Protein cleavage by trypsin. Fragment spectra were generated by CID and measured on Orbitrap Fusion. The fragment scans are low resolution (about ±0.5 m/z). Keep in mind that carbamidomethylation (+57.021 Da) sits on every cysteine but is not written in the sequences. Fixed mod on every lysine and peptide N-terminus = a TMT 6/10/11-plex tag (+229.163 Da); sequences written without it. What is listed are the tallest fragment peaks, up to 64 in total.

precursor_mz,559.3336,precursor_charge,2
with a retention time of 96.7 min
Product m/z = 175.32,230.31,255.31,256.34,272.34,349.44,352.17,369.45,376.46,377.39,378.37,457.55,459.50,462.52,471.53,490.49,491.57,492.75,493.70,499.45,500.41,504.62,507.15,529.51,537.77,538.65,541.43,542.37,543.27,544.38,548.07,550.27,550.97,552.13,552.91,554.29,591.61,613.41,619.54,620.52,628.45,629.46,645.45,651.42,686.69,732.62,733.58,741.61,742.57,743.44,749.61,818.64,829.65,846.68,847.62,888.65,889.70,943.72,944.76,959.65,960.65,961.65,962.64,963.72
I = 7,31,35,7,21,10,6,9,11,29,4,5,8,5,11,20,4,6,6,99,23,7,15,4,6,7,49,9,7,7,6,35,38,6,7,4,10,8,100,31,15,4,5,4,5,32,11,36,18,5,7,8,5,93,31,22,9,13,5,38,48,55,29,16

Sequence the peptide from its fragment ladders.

The neutral mass is 1116.653 Da for the 2+ precursor at m/z 559.3336.

y series | from C-terminus | start H2O + H+ (19.018):
y1 175.32: +156.30 = R
y2 272.34: +97.02 = P
y4 499.45: +227.11 = possibly A + R, or L/I + N, or Q + V
y5 628.45: +129.00 = E
y6 741.61: +113.16 = L/I
Delta mass, final y ion to intact peptide (MH+): 376.05 = F with the terminal +229.16

b fragments, read from the N-terminus, starting with one proton (1.007):
b1 377.39: +376.38 = F with the terminal +229.16
b2 490.49: +113.10 = L/I
b3 619.54: +129.05 = E
b4 732.62: +113.08 = L/I
b5 846.68: +114.06 = N
b6 943.72: +97.04 = P
Subtract the last b ion from the whole peptide (MH+, less water): 155.93 = R

The peptide assignment is FLELNPR, for which the calculated mass is 1116.649 Da. Note that the steps do not separate L from I.

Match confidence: very high, 98%
Fragment annotation:
y1: 175.32
y2-NH3: 255.31
y2: 272.34
a1: 349.44
b1: 377.39
b1 isotope: 378.37
a2: 462.52
b2: 490.49
b2 isotope: 491.57
y4: 499.45
y4 isotope: 500.41
p-H2O++: 550.27
a3: 591.61
b3: 619.54
b3 isotope: 620.52
y5: 628.45
y5 isotope: 629.46
b4: 732.62
b4 isotope: 733.58
y6: 741.61
y6 isotope: 742.57
a5: 818.64
b5-NH3: 829.65
b5: 846.68
b5 isotope: 847.62
b6: 943.72
b6 isotope: 944.76